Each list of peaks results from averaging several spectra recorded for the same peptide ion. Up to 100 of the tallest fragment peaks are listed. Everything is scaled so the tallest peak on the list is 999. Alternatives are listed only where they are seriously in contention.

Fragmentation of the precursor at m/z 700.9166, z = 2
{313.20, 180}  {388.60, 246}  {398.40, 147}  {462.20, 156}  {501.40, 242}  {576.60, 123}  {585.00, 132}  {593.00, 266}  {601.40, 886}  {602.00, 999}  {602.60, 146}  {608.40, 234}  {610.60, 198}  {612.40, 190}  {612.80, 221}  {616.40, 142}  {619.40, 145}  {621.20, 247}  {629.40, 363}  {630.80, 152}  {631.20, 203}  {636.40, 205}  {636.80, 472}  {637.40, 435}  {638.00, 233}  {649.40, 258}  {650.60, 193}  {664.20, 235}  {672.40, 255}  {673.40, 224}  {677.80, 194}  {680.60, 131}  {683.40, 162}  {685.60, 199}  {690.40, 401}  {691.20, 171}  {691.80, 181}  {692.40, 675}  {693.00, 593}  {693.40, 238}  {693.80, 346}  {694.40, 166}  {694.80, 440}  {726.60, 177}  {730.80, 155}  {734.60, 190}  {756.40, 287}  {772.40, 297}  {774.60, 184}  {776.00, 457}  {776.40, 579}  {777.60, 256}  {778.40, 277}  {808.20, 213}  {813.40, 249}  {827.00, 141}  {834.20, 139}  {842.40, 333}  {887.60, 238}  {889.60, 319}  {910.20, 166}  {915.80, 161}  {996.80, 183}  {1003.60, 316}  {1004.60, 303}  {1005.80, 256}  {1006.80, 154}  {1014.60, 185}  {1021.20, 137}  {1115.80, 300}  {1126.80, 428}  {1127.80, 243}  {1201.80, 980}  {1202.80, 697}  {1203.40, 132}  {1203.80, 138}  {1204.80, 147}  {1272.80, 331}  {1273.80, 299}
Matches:
  KAPTNLFQIIQK, very high
Chemical formula: C65H109N17O17
Theoretical neutral mass: 1399.8187 Da
Matched intensity: 34%
Bond coverage: 8 of 11
Order not shown by the fragments: P3-T4, Q11-K12
Peak assignments: 1201.80 [y10] | 601.40 [y10^2] | 1202.80 [y10 M+1] | 776.40 [y6] | 636.80 [y11^2] | 1126.80 [b10] | 629.40 [y5] | 1272.80 [y11] | 889.60 [y7] | 1003.60 [y8] | 1273.80 [y11 M+1] | 772.40 [b7] | 777.60 [y6 M+1] | 1127.80 [b10 M+1] | 501.40 [y4] | 608.40 [b6-NH3] | 612.40 [y5-NH3] | 691.80 [prec-H2O^2] | 398.40 [b4]

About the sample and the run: The material is from Danio rerio. The method of fragmentation was CID. MS2 resolution: low (0.5 m/z tolerance).